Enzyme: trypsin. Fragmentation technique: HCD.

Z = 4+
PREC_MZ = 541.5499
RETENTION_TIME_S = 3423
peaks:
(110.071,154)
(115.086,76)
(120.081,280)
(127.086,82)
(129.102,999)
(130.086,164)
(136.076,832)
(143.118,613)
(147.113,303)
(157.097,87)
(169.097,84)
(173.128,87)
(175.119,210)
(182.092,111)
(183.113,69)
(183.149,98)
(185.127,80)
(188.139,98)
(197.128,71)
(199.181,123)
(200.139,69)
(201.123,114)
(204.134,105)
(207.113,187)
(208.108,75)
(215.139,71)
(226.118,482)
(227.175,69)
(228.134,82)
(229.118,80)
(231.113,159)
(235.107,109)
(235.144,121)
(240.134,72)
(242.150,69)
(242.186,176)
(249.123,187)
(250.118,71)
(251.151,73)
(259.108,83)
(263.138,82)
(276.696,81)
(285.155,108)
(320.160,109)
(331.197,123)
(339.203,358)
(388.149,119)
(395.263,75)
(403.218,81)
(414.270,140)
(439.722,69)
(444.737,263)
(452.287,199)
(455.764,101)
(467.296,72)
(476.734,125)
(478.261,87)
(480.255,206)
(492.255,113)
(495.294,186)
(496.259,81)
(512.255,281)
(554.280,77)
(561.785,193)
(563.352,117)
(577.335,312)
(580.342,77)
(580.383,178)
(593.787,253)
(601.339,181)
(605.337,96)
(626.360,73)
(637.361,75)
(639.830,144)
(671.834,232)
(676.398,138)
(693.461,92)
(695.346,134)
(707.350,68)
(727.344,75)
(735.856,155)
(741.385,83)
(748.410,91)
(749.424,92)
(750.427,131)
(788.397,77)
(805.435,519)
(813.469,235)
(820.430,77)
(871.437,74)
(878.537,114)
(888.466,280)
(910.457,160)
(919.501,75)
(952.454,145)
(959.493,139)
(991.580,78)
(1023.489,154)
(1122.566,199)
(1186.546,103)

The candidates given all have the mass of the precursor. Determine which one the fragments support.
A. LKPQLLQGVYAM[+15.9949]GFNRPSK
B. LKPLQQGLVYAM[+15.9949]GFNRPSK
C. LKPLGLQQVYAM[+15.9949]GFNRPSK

Answer: A (LKPQLLQGVYAM[+15.9949]GFNRPSK). How many b and y ions match? 19 for A, 15 for B and 15 for C.

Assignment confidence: near certain
Fragment assignments:
147.11	y1
331.20	y3
601.34	y5
748.41	y6
805.44	y7
403.22	y7(2+)
952.45	y8
476.73	y8(2+)
1023.49	y9
512.26	y9(2+)
1186.55	y10
593.79	y10(2+)
671.83	y12(2+)
735.86	y13(2+)
242.19	b2
467.30	b4
580.38	b5
693.46	b6
878.54	b8
129.10	y1-H2O
130.09	y1-NH3
157.10	y3-H2O(2+)
235.14	y4-H2O(2+)
788.40	y7-NH3
888.47	y8-CH4SO
444.74	y8-CH4SO(2+)
480.26	y9-CH4SO(2+)
1122.57	y10-CH4SO
561.79	y10-CH4SO(2+)
639.83	y12-CH4SO(2+)
727.34	y13-NH3(2+)
563.35	b5-NH3
285.16	int QGV
320.16	int GVY
339.20	int PQL
452.29	int PQLL
580.34	int PQLLQ
637.36	int PQLLQG
120.08	immonium F
136.08	immonium Y